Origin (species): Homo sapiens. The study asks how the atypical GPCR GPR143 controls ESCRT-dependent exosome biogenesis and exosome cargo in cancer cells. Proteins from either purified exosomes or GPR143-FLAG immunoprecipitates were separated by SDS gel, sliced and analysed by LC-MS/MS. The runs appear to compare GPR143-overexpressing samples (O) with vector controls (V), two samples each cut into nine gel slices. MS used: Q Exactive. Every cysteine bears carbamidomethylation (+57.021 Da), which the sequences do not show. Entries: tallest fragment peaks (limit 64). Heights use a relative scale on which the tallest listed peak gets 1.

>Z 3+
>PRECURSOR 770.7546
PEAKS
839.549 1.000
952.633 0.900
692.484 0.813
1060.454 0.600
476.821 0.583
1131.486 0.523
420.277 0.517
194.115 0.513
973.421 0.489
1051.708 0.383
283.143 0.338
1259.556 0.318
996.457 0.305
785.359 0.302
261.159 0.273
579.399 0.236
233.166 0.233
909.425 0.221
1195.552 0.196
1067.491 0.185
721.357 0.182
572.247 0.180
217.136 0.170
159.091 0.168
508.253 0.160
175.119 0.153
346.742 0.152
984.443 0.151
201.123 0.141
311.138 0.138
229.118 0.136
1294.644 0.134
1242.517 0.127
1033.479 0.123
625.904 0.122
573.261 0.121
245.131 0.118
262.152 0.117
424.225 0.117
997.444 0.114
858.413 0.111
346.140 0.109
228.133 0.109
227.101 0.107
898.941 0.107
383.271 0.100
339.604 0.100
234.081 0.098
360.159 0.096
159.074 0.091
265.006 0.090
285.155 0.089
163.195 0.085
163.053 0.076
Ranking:
1. RLLPVIFLVQASGMNVYM(ox)SR	99%
Mods: oxidation on M18
Monoisotopic mass: 2309.2388 Da
Error: +1.4 ppm
Explained intensity: 74%
Taxon: Homo sapiens
Order taken from the database: R1-L3, P4-V5, G13-M14, N15-V16, Y17-M18
Labelled peaks: {"159.074": "int. AS", "175.119": "y1", "228.133": "int. VQ", "233.166": "int. IF-CO", "261.159": "int. IF", "262.152": "y2", "346.742": "b6^2", "383.271": "b3", "420.277": "b7^2", "476.821": "b8^2", "508.253": "y4-CH4SO", "572.247": "y4", "579.399": "b5", "625.904": "b11^2", "692.484": "b6", "721.357": "y6-CH4SO", "785.359": "y6", "839.549": "b7", "909.425": "y8-CH4SO", "952.633": "b8", "973.421": "y8", "996.457": "y9-CH4SO", "997.444": "y9-CH4SO isotope", "1051.708": "b9", "1060.454": "y9", "1067.491": "y10-CH4SO", "1131.486": "y10", "1195.552": "y11-CH4SO", "1242.517": "y11-NH3", "1259.556": "y11"}